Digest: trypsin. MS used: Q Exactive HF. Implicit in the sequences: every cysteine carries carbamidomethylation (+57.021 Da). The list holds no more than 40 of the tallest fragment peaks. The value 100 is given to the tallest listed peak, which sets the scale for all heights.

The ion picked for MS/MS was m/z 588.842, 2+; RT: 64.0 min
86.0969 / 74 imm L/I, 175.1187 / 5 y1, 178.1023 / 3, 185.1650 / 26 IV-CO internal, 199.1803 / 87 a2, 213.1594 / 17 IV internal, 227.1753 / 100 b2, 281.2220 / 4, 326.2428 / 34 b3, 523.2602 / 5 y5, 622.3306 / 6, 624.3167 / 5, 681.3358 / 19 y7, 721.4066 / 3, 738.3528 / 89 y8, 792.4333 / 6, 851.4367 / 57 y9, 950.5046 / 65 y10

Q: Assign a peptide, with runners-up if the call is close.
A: IIVLGGTGYAGR
Probability: 0.99

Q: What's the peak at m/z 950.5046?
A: Ion y10 is the peak at m/z 950.5046: the last 10 residues (VLGGTGYAGR), charge 1+.

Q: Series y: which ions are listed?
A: y1, y5, y7, y8, y9 and y10.

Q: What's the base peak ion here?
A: The peak at m/z 227.1753 comes from b2, that is, the first 2 residues (II), charge 1+.